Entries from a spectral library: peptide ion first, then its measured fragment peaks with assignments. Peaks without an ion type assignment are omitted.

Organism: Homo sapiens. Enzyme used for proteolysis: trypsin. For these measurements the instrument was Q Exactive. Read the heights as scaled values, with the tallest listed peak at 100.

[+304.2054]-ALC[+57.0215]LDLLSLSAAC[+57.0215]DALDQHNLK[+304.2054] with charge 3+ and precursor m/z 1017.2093
110.072 58 imm. H
133.043 18 imm. C(cam)
305.210 29 cleaved tag
347.102 19 internal AC[+57.0215]D
376.247 77 b1
389.148 22 internal C[+57.0215]LD
408.253 12 y4^2
451.314 87 y1
489.332 37 b2
564.401 24 y2
621.857 12 y8^2
649.359 26 b3
678.445 37 y3
762.441 13 b4
815.497 20 y4
877.472 100 b5
926.522 13 y5-NH3
990.556 59 b6
1058.584 16 y6
1103.634 28 b7
1172.664 25 b8-H2O
Est. probability: 99%

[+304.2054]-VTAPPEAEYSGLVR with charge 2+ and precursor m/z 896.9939
136.076 11 imm. Y
158.093 6 y1-NH3
175.119 47 y1
324.155 7 internal PPE
376.284 25 a1
395.194 7 internal APPE
404.277 100 b1
487.316 35 b2-H2O
505.326 31 b2
524.232 7 internal PPEAE
548.368 7 a3
558.353 18 b3-H2O
576.364 31 b3
609.312 12 y11^2
694.391 19 y6
894.472 17 y8
1120.561 16 y10
1200.599 11 y11-NH3
1217.617 64 y11
1288.655 17 y12
1389.701 38 y13
Est. probability: 99%

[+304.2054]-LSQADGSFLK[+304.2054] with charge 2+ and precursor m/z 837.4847
305.209 54 cleaved tag
390.298 21 a1
418.293 100 b1
451.315 95 y1
477.259 23 y6-NH3^2
487.318 13 b2-H2O
505.325 13 b2
564.396 9 y2
633.383 14 b3
819.446 24 b5
855.518 11 y5
945.494 10 b7-H2O
963.503 9 b7
1092.551 8 b8-H2O
1256.661 8 y9
Est. probability: 99%

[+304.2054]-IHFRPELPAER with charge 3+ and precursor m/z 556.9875
102.055 13 imm. E
110.072 100 imm. H
112.087 7 imm. R-NH3
158.092 8 y1-NH3
175.119 43 y1
278.179 6 b2^2
305.209 25 cleaved tag
390.300 6 a1
418.293 34 b1
472.250 6 y4
542.813 6 b6^2
585.338 10 y5
626.334 7 y10^2
811.429 14 y7
Est. probability: 99%

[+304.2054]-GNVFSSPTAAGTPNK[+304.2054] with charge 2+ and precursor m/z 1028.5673
212.102 10 internal PN
305.209 26 cleaved tag
362.231 35 b1
448.278 13 a2
451.315 47 y1
476.274 100 b2
547.348 44 a3
565.355 7 y2
575.343 72 b3
662.411 92 y3
694.417 19 a4
722.412 45 b4
763.455 7 y4
791.434 17 b5-H2O
809.443 21 b5
820.482 16 y5
868.478 10 a6
878.464 25 b6-H2O
891.519 10 y6
896.473 25 b6
1094.578 6 b8
1160.662 13 y9
1165.616 11 b9
1236.661 10 b10
1293.682 6 b11
1394.697 6 b12
Est. probability: 99%